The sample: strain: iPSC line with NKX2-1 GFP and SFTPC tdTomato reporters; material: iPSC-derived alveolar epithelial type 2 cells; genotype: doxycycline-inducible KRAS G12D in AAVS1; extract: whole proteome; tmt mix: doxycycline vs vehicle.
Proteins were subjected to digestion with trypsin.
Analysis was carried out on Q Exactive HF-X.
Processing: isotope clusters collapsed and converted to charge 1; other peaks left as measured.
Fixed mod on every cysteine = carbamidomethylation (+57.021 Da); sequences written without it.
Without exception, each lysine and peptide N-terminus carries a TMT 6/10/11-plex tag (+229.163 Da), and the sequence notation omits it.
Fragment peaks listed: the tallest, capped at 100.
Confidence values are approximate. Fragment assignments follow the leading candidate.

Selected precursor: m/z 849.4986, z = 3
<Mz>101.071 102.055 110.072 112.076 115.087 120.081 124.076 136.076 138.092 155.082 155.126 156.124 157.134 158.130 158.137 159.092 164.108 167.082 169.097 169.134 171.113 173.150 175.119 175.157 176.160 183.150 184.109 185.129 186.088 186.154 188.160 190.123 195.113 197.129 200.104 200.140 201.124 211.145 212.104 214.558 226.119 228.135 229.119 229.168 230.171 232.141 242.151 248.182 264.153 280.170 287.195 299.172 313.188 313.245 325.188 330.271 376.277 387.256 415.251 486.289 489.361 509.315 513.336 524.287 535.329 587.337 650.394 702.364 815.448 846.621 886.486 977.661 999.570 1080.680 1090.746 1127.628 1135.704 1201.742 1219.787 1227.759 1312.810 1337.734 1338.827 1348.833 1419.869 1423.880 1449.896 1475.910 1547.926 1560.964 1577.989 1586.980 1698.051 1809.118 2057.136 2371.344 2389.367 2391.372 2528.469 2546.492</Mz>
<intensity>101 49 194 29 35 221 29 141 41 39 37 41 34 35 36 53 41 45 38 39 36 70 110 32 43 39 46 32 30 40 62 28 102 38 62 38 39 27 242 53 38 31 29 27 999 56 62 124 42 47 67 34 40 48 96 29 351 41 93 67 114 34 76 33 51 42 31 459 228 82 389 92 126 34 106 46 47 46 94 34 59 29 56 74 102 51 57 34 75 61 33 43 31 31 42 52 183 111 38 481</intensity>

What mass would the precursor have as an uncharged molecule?
It comes to 2545.474 Da, via (m/z − 1.00728) × 3.

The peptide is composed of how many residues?
It contains 17 residues.

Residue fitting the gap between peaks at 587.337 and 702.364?
The observed gap, 115.027, agrees with the residue mass of aspartate (D), 115.027.

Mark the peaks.
* 376.277 = y1+
* 489.361 = y2+
* 846.621 = y3+
* 977.661 = y4+
* 1090.746 = y5+
* 1219.787 = y6+
* 1348.833 = y7+
* 1419.869 = y8+
* 1547.926 = y9+
* 287.195 = b1+
* 415.251 = b2+
* 486.289 = b3+
* 587.337 = b4+
* 702.364 = b5+
* 815.448 = b6+
* 886.486 = b7+
* 999.570 = b8+
* 1127.628 = b9+
* 387.256 = a2+
* 2546.492 = parent+
* 313.188 = int AIQ
* 101.071 = Imm-Q
* 102.055 = Imm-E
* 230.171 = whole tag

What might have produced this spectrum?
1) GQATDIAIQAEEIMKLK [99%]

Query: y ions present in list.
y1, y2, y3, y4, y5, y6, y7, y8 and y9.

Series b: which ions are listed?
b1, b2, b3, b4, b5, b6, b7, b8 and b9.

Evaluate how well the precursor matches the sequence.
m/z calculated: 849.4992. Resulting error: -0.7 ppm.